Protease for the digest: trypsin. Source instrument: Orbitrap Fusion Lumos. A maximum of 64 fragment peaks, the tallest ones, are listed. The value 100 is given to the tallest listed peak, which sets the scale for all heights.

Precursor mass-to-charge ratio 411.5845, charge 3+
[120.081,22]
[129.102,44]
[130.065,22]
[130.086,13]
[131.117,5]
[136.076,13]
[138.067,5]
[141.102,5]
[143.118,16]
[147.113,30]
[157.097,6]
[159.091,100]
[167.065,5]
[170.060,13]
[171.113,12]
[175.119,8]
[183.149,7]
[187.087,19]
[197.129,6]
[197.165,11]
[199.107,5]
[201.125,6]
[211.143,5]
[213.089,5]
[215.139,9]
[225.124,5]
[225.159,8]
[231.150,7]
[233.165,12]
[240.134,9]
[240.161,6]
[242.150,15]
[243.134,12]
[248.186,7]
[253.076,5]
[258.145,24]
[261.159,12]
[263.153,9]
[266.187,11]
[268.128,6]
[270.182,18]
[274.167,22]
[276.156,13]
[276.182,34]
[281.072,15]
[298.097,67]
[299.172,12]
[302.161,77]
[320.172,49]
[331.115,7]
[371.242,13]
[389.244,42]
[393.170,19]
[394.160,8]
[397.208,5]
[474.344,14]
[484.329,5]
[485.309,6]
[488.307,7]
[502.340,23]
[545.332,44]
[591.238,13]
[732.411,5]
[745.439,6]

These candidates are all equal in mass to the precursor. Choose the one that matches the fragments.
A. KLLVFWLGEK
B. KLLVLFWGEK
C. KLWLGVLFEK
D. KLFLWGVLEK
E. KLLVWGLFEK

Select D (KLFLWGVLEK).

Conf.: 99%
Marked peaks:
m/z 159.091: immonium W
m/z 545.332: y5
m/z 129.102: y1-H2O
m/z 389.244: y3
m/z 147.113: y1
m/z 258.145: y2-H2O
m/z 502.340: b4
m/z 120.081: immonium F
m/z 270.182: int. GVL
m/z 474.344: a4
m/z 276.156: y2
m/z 130.086: y1-NH3
m/z 371.242: b3-H2O
m/z 225.159: b2-NH3
m/z 488.307: y4
m/z 745.439: b6
m/z 485.309: b4-NH3
m/z 484.329: b4-H2O